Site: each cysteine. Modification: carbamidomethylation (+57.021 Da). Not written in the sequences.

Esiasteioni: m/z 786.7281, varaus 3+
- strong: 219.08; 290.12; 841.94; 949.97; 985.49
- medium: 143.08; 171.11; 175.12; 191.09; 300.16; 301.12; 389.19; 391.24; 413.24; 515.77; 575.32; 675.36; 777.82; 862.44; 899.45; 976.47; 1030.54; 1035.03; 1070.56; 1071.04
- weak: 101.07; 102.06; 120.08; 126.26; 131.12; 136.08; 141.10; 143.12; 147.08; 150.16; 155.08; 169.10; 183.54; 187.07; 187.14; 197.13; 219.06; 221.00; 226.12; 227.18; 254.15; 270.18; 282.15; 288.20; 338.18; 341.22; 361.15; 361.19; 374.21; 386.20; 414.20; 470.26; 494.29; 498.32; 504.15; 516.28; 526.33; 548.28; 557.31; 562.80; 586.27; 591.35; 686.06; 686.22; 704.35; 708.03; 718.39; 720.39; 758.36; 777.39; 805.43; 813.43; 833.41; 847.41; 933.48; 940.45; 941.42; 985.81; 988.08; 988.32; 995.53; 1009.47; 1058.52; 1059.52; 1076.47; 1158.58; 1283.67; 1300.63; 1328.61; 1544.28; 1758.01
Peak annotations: 101.07 -> imm. Q | 102.06 -> imm. E | 141.10 -> int PA-CO | 143.12 -> int AV-CO | 155.08 -> int PG | 169.10 -> int PA | 171.11 -> int AV | 175.12 -> y(1) | 187.07 -> int GE | 191.09 -> a(2) | 197.13 -> int VP | 219.08 -> b(2) | 226.12 -> int PAG | 254.15 -> int PGV | 290.12 -> b(3) | 361.19 -> a(4) | 389.19 -> b(4) | 515.77 -> y(11)^2+ | 548.28 -> y(5) | 704.35 -> b(15)-H2O^2+ | 718.39 -> y(7) | 720.39 -> y(15)^2+ | 777.39 -> b(17)^2+ | 805.43 -> y(8) | 813.43 -> y(17)^2+ | 841.94 -> y(18)^2+ | 862.44 -> y(9) | 899.45 -> y(19)^2+ | 933.48 -> y(10) | 940.45 -> b(21)-H2O^2+ | 949.97 -> y(20)^2+ | 976.47 -> b(22)-NH3^2+ | 985.49 -> y(21)^2+ | 1030.54 -> y(11) | 1035.03 -> y(22)^2+ | 1070.56 -> y(23)^2+ | 1283.67 -> y(14)
Peptide call: SMAVATDGGERPGVPAGSGLSASQR (99%)
Modified residues: none
Chemical formula: C95H160N32O36S
Calculated monoisotopic mass: 2357.1394 Da
Precursor mass error: +9.8 ppm
Backbone bonds with an ion: 16 of 24
From protein: Guided entry of tail-anchored proteins factor CAMLG (CAMLG, P49069)
Protein positions: 3-27
Organism: Homo sapiens
Precursor neutral mass: 2357.162 Da

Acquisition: Derived from Homo sapiens. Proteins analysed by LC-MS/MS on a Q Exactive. Conditions of this sample: method: Q Exactive, LC-MS/MS. Precursors were fragmented using HCD.